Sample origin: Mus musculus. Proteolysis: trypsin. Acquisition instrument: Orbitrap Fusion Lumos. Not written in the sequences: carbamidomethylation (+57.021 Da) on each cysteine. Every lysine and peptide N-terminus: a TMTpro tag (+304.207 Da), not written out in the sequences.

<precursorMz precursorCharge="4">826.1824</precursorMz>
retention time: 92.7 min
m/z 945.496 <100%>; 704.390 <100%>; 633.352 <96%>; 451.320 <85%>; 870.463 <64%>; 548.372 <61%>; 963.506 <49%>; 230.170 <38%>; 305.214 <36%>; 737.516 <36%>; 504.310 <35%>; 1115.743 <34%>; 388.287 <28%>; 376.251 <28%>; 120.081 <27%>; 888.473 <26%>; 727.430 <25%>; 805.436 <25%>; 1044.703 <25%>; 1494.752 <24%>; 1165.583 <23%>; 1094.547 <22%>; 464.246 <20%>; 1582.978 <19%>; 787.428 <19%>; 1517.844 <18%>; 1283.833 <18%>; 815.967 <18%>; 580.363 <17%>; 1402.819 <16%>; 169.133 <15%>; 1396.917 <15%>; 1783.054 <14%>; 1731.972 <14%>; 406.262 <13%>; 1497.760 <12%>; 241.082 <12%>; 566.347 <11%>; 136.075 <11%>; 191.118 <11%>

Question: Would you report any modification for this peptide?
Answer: None.

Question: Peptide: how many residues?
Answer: A total of 21 residues.

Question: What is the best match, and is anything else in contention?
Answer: AQEATTGMAFEETIDENKFEK
How sure: 0.99
Next best: none

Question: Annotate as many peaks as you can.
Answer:
mz,ion
120.081,F immonium
305.214,cleaved tag
376.251,b1
451.320,y1
504.310,b2
580.363,y2
633.352,b3
704.390,b4
727.430,y3
787.428,b5-H2O
805.436,b5
815.967,y8++
888.473,b6-H2O
945.496,b7-H2O
963.506,b7
1094.547,b8
1165.583,b9
1402.819,y6
1517.844,y7
1731.972,y9
Likely interfering peptide: KPPLAPALGEAEATGPVETSDLPK, 4+, precursor 825.98. Ions: y2 548.372, b4 1044.703, b5 1115.743, b7 1283.833, b8 1396.917, b10 1582.978, b12 1783.054